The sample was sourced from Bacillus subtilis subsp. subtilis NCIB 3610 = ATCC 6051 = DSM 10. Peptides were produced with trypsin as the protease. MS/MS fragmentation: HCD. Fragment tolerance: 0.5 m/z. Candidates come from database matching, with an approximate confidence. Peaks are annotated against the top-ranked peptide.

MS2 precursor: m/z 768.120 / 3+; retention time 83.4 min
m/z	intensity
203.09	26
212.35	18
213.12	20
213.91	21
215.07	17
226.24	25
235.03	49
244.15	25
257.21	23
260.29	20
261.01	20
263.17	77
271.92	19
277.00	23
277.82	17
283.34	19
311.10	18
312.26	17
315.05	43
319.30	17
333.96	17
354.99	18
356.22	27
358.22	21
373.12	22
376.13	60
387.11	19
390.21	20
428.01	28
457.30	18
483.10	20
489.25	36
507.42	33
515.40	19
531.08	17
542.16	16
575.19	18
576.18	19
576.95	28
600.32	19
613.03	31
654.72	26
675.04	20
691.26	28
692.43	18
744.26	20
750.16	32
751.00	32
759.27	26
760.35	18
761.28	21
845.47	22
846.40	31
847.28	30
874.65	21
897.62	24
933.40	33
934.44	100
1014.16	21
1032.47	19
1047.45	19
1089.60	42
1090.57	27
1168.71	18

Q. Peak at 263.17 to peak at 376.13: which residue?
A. The gap amounts to 112.96; the matching residue is leucine or isoleucine (L/I) at residue mass 113.08.

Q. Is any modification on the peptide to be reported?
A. No, there is none to report.

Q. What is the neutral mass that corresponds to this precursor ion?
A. A neutral mass of 2301.338 Da follows from (m/z − 1.00728) × 3.

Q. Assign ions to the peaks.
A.
m/z 244.15: y2 +PK
m/z 315.05: y3 +A
m/z 575.19: y5 +FL
m/z 759.27: y7 +AL
m/z 1032.47: y10 +ATT
m/z 1089.60: y11 +G
m/z 263.17: b2 +DF
m/z 376.13: b3 +L
m/z 489.25: b4 +I
m/z 358.22: b3-H2O
m/z 235.03: a2
m/z 1090.57: y11 M+1

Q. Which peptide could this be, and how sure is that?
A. DFLIGTLIGGIIGATTALFLAPK, probability 0.99

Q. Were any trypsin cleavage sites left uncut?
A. None.